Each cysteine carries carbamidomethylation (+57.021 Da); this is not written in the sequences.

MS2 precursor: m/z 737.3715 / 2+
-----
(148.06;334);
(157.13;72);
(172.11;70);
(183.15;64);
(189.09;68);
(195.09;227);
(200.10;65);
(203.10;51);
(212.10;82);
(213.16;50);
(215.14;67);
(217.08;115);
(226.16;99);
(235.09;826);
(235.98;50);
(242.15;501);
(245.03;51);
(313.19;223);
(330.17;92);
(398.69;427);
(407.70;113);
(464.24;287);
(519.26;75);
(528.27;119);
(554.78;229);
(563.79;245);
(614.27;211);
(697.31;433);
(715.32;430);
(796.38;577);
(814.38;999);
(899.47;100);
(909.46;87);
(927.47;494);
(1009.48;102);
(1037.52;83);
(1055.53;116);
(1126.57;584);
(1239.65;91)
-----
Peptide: GHSFGGATVLQALSE, probability 99%
Mods: none | Matched intensity: 92% | From protein: Platelet-activating factor acetylhydrolase (Pla2g7, Q60963) | Location: 270-284 | Precursor neutral mass: 1472.728 Da
Assignments: 814.38 [b9], 235.09 [y2], 1126.57 [b12], 796.38 [b9-H2O], 242.15 [internal LQ], 927.47 [b10], 697.31 [b8-H2O], 715.32 [b8], 398.69 [b9-H2O^2+], 148.06 [y1], 464.24 [b10^2+], 563.79 [b12^2+], 554.78 [b12-H2O^2+], 195.09 [b2], 313.19 [internal LQA], 614.27 [b7], 528.27 [b11^2+], 1055.53 [b11], 217.08 [y2-H2O], 407.70 [b9^2+], 899.47 [a10], 330.17 [y3-H2O], 1239.65 [b13], 909.46 [b10-H2O], 1037.52 [b11-H2O], 519.26 [b11-H2O^2+], 172.11 [internal QA-CO], 200.10 [internal QA], 213.16 [internal VL]

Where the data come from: The peptides were measured without protease digestion. Instrument used: Q Exactive.